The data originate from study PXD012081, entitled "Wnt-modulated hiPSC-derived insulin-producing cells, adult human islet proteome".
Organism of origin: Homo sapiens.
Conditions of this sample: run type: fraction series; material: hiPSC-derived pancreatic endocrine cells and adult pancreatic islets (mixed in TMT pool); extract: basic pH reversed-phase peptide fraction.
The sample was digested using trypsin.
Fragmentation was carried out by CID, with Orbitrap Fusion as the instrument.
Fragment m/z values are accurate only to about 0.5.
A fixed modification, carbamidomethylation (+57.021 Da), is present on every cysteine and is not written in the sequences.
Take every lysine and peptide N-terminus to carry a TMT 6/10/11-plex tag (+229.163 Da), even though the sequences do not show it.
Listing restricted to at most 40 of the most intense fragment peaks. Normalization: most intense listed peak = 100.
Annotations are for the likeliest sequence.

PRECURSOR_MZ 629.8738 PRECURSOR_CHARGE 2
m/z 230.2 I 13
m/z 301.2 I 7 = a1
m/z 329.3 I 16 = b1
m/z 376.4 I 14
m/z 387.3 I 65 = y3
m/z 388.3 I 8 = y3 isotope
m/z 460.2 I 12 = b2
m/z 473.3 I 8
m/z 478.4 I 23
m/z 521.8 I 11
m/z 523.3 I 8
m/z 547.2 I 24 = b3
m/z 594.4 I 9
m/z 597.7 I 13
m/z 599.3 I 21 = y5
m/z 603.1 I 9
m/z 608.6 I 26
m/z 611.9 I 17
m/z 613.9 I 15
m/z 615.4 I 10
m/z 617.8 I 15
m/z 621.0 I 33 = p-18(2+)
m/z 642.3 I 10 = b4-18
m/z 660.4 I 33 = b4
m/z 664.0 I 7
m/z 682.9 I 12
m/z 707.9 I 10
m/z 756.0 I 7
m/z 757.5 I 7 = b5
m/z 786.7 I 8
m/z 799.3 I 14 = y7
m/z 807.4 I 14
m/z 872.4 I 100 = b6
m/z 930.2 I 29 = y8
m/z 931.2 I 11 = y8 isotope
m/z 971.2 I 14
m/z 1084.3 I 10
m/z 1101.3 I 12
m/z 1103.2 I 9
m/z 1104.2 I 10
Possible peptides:
* VMSIPDVIR, probability 99%
Modified residues: only the fixed ones
Monoisotopic mass: 1257.7318 Da
Precursor mass error: +1.0 ppm
Explained intensity: 56%
Bond coverage: 6 of 8
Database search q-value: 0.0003
Measured neutral mass: 1257.733 Da
Stretches of unproven order: V7-R9